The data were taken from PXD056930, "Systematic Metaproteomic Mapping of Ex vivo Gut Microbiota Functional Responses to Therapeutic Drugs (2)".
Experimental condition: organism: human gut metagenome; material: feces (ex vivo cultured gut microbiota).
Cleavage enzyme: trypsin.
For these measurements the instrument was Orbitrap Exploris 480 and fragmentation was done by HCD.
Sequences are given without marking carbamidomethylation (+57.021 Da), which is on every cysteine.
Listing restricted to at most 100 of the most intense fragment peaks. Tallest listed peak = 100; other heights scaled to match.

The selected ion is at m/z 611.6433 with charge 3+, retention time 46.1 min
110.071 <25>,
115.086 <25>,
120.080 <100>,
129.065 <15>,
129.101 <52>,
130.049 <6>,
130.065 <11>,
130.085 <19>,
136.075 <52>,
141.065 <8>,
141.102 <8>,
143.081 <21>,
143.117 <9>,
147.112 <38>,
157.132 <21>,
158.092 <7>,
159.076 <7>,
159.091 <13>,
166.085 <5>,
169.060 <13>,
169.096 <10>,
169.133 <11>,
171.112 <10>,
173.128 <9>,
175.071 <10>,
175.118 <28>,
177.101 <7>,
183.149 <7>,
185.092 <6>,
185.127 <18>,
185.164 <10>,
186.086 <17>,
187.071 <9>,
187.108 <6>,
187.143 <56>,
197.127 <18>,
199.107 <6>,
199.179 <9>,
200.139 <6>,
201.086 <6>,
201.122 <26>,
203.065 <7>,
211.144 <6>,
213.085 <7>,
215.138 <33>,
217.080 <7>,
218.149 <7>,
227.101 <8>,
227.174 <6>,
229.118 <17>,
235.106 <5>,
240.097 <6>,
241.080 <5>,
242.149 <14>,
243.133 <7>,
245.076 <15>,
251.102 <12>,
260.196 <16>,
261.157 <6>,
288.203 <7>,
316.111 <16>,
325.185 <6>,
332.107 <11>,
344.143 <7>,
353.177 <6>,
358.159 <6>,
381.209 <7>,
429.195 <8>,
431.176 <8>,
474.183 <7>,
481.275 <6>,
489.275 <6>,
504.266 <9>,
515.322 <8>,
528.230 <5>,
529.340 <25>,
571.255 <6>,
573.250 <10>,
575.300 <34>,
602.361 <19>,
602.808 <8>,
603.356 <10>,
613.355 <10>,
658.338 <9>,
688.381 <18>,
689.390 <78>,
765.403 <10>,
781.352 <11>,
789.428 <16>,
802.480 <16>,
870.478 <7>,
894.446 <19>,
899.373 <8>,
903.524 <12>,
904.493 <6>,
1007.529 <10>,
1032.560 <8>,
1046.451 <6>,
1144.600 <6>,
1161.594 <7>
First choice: AASDEVVEETLSSNLLR
Chance of being right: 99%
Alternative assignments: -
Modified residues: none | Elemental formula: C76H129N21O31 | Error: -4.5 ppm | Matched intensity: 18% | Bond coverage: 12 of 16 | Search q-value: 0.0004 | Measured neutral mass: 1831.908 Da
Annotation:
ion	m/z
y6	689.390
y1	175.118
a2	115.086
b2	143.081
y5	602.361
y7	802.480
y8	903.524
b6	573.250
y9	1032.560
y4	515.322
y10	1161.594
y1-NH3	158.092
y2	288.203
b5	474.183
y10-NH3	1144.600